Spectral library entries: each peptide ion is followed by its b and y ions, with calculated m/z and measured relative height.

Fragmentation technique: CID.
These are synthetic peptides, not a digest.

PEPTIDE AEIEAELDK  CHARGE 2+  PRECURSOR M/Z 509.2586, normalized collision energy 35
147.113	1	y1
201.087	33	b2
262.140	6	y2
314.171	11	b3
375.224	5	y3
409.219	31	y7^2
443.214	11	b4
473.740	3	y8^2
504.266	3	y4
575.304	32	y5
643.293	4	b6
704.346	52	y6
756.377	7	b7
817.430	100	y7
871.404	5	b8

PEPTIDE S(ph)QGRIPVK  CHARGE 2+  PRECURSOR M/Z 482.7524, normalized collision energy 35
147.113	8	y1
246.181	2	y2
296.064	5	b2
311.639	2	b5^2
335.224	16	y6^2
343.234	57	y3
399.253	100	y7^2
409.700	3	b7^2
456.318	18	y4
509.187	13	b4
612.419	2	y5
622.271	47	b5
669.441	28	y6
719.324	1	b6
818.392	24	b7

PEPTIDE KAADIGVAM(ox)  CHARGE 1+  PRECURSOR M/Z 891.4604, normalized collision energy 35
271.176	2	b3
386.203	9	b4
393.180	3	y4
499.287	28	b5
506.264	29	y5
556.309	7	b6
621.291	5	y6
655.377	92	b7
692.328	6	y7
726.414	100	b8
763.365	5	y8

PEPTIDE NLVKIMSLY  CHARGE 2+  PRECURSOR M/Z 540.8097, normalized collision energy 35
182.081	36	y1
228.134	29	b2
295.165	7	y2
327.203	28	b3
382.197	16	y3
393.731	3	b7^2
427.246	5	y7^2
450.273	81	b8^2
483.788	3	y8^2
513.238	14	y4
568.382	5	b5
626.322	5	y5
699.422	29	b6
754.417	43	y6
786.454	14	b7
853.485	100	y7
899.538	55	b8

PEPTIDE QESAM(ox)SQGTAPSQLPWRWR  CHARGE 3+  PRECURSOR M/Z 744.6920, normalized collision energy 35
258.108	2	b2
400.719	19	y5^2
457.261	7	y6^2
613.333	36	y9^2
648.852	21	y10^2
650.245	2	b6
699.375	14	y11^2
727.886	100	y12^2
791.916	36	y13^2
800.431	5	y5
835.325	100	b8
908.949	43	y15^2
944.468	14	y16^2
987.984	86	y17^2
1052.505	2	y18^2

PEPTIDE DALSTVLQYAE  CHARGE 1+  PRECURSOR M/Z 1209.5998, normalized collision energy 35
510.219	3	y4
587.304	10	b6
623.304	10	y5
700.388	15	b7
722.372	3	y6
823.420	3	y7
828.446	21	b8
910.452	6	y8
991.509	100	b9
1023.536	4	y9
1062.547	82	b10

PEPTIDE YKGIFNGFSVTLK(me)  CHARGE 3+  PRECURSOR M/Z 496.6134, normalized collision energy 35
161.128	1	y1
237.668	3	y4^2
274.213	4	y2
281.184	10	y5^2
292.166	9	b2
305.173	2	b5^2
349.187	1	b3
354.718	21	y6^2
362.195	11	b6^2
375.260	28	y3
383.229	6	y7^2
390.706	8	b7^2
440.250	10	y8^2
462.271	8	b4
464.240	26	b8^2
474.329	27	y4
507.756	4	b9^2
513.785	6	y9^2
557.290	6	b10^2
561.361	100	y5
598.837	7	y11^2
607.814	1	b11^2
609.340	8	b5
664.356	2	b12^2
708.429	15	y6
723.382	6	b6
765.451	11	y7
780.404	11	b7
927.472	4	b8

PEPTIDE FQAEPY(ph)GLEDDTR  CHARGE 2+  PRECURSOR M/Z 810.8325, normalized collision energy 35
276.134	15	b2
347.171	9	b3
391.194	2	y3
476.214	20	b4
506.221	3	y4
573.267	11	b5
635.263	4	y5
637.750	1	y10^2
673.269	6	y11^2
737.298	2	y12^2
748.347	5	y6
986.402	3	b8
1048.398	2	y8
1115.444	3	b9
1145.451	100	y9
1230.471	2	b10
1274.494	3	y10
1345.531	21	y11
1473.589	1	y12

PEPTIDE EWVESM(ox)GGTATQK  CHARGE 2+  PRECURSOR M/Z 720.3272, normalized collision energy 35
275.171	8	y2
303.166	2	y6^2
316.129	12	b2
331.677	2	y7^2
376.219	42	y3
415.198	12	b3
447.256	27	y4
448.711	6	y9^2
513.232	10	y10^2
544.240	8	b4
548.304	10	y5
562.766	50	y11^2
605.325	37	y6
631.272	4	b5
655.806	10	y12^2
662.347	71	y7
778.308	8	b6
809.382	29	y8
835.329	6	b7
892.351	8	b8
896.414	92	y9
993.398	8	b9
1025.457	100	y10
1064.435	29	b10
1124.525	35	y11
1165.483	4	b11
1293.542	10	b12

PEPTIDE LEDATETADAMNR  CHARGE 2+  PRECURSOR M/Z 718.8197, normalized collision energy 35
243.134	10	b2
289.162	11	y2
358.161	16	b3
420.202	25	y3
429.198	12	b4
454.201	3	y8^2
491.239	36	y4
504.724	1	y9^2
530.246	17	b5
597.756	6	y11^2
606.266	63	y5
659.288	28	b6
662.278	11	y12^2
677.304	62	y6
760.336	16	b7
778.351	100	y7
831.373	16	b8
907.394	65	y8
946.400	18	b9
1008.441	58	y9
1017.437	11	b10
1079.479	15	y10
1148.478	9	b11
1194.505	35	y11
1262.521	6	b12

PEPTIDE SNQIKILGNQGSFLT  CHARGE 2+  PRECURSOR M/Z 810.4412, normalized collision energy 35
330.141	7	b3
380.218	2	y3
443.225	12	b4
467.250	1	y4
524.271	3	y5
571.320	4	b5
577.320	2	b11^2
620.836	6	b12^2
645.874	10	y12^2
652.330	12	y6
684.404	24	b6
694.370	33	b13^2
709.904	4	y13^2
750.912	100	b14^2
766.373	13	y7
766.925	5	y14^2
797.488	44	b7
823.394	25	y8
854.509	13	b8
936.479	18	y9
968.552	12	b9
1049.563	10	y10
1096.611	14	b10
1153.632	5	b11
1177.658	13	y11
1240.664	10	b12
1290.742	5	y12
1387.733	7	b13